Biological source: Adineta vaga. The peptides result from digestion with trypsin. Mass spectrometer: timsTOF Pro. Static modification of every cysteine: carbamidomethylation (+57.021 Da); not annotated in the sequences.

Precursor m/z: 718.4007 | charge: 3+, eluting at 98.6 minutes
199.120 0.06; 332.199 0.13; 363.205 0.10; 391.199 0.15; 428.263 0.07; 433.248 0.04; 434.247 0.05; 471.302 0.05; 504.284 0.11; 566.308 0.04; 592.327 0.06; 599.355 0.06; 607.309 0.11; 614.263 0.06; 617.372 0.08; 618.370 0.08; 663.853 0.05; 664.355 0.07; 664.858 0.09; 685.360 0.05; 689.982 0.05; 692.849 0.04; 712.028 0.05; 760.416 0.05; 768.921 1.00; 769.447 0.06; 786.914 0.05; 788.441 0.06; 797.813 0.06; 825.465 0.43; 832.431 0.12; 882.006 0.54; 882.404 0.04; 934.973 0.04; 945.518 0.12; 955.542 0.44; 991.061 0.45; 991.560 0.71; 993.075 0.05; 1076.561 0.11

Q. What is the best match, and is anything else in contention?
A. TAAFLLPILHMIFQEGPVR - very strong

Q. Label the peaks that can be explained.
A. 768.921 y13++, 991.560 y17++ isotope, 882.006 y15++, 991.061 y17++, 955.542 y16++, 825.465 y14++, 391.199 b4, 332.199 int AFL, 945.518 y8, 832.431 y7, 607.309 y10++, 504.284 b5, 1076.561 y9, 363.205 a4, 664.858 y11++ 2nd isotope, 617.372 b6, 428.263 y4, 664.355 y11++ isotope, 599.355 b6-H2O, 592.327 int PILHM, 663.853 y11++, 685.360 y6, 760.416 y13-NH3++

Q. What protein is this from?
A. RNA helicase (EDS130_LOCUS30226, A0A815CYV4, Adineta ricciae), residues 373 to 391; number of other genes with the same peptide: 7.

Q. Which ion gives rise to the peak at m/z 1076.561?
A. The peak at m/z 1076.561 is the ion y9, which here means the last 9 residues (MIFQEGPVR), charge 1+.

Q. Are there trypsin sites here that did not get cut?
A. No.

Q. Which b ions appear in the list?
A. b4, b5 and b6.